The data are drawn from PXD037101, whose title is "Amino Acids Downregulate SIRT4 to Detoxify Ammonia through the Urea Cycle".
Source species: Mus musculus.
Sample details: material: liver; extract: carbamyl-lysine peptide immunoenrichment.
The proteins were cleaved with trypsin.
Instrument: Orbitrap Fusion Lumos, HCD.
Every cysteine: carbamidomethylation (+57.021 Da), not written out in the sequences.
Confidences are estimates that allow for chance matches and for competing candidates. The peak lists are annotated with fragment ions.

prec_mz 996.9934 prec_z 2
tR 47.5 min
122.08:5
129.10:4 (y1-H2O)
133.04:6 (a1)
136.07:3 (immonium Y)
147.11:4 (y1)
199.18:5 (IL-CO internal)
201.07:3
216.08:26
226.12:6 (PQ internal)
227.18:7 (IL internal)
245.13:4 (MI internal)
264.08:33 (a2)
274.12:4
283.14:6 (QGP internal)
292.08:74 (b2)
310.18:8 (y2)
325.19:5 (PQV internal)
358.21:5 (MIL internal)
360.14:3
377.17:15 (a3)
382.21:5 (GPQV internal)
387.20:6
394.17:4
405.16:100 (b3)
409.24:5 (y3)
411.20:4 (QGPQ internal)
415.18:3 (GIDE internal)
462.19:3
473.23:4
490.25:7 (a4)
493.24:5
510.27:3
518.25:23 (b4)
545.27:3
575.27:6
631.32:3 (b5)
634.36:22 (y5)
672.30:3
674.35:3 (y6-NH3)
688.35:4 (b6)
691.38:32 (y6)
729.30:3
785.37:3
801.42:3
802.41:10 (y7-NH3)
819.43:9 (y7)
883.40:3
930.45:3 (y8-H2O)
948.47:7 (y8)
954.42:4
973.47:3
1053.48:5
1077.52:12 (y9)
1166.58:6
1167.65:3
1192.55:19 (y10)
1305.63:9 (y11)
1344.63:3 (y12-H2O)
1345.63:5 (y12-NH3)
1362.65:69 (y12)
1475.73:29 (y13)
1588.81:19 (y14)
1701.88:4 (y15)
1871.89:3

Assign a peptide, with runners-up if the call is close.
CMILIGIDEEQGPQVYK
Match confidence: confident, 99%

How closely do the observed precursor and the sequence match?
Compared with the calculated m/z (996.9921), the error amounts to +1.3 ppm.